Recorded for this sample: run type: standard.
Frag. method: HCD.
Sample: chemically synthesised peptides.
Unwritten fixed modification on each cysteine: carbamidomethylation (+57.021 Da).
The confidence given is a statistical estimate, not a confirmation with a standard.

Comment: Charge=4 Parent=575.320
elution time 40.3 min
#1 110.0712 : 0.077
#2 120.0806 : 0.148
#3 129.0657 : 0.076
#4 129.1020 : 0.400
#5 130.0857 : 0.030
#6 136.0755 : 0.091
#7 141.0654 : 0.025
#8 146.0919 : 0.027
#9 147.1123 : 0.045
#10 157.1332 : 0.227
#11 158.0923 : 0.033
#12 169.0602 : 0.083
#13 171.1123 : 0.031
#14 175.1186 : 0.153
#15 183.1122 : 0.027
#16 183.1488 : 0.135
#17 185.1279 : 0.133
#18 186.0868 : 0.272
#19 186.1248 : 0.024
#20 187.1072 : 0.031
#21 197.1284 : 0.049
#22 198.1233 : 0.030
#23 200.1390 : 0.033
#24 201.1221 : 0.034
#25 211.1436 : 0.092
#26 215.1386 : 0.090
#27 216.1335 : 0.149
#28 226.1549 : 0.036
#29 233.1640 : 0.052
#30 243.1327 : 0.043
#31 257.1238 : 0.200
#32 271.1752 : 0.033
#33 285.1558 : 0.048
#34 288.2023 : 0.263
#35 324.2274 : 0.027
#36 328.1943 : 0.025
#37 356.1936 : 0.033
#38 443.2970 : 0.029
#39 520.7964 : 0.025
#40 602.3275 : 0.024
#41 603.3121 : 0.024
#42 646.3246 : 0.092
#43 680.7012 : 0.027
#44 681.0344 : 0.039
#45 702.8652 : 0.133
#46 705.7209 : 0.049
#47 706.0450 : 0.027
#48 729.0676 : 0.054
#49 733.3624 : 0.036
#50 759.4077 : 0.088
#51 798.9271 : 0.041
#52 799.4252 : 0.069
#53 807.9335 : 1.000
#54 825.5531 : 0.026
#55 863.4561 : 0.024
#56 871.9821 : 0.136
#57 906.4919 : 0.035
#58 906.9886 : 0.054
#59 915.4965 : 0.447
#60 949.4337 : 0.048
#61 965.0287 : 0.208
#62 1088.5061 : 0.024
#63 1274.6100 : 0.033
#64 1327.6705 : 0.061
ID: IAGQVSKPLLSVRSEMNAELR
Certainty: 99%
Modifications: none
Molecular formula: C98H172N30O31S
Calculated monoisotopic mass: 2297.2525 Da
Measured neutral mass: 2297.251 Da
Order not shown by the fragments: G3-Q4, S11-R13, S14-E15, N17-E19
Assigned peaks:
807.9335 y14^2
915.4965 y16^2
186.0868 GQ internal
288.2023 y2
157.1332 a2
965.0287 y17^2
257.1238 AGQ internal
175.1186 y1
216.1335 SK internal
871.9821 y15^2
183.1488 PL-CO internal
702.8652 y12^2
185.1279 b2
646.3246 y11^2
211.1436 PL internal
215.1386 EL-CO internal
759.4077 y13^2
129.0657 AG internal
799.4252 y14-NH3^2
729.0676 y20^3
906.9886 y16-NH3^2
949.4337 y8
285.1558 GQV internal
243.1327 EL internal
798.9271 y14-H2O^2
226.1549 KP internal
733.3624 y6
906.4919 y16-H2O^2
201.1221 LS internal
271.1752 y2-NH3
1274.6100 y11-NH3
158.0923 y1-NH3
356.1936 AGQV internal
187.1072 VS internal
198.1233 SK-H2O internal
324.2274 PLL internal
183.1122 LS-H2O internal
602.3275 y5
1088.5061 y9-NH3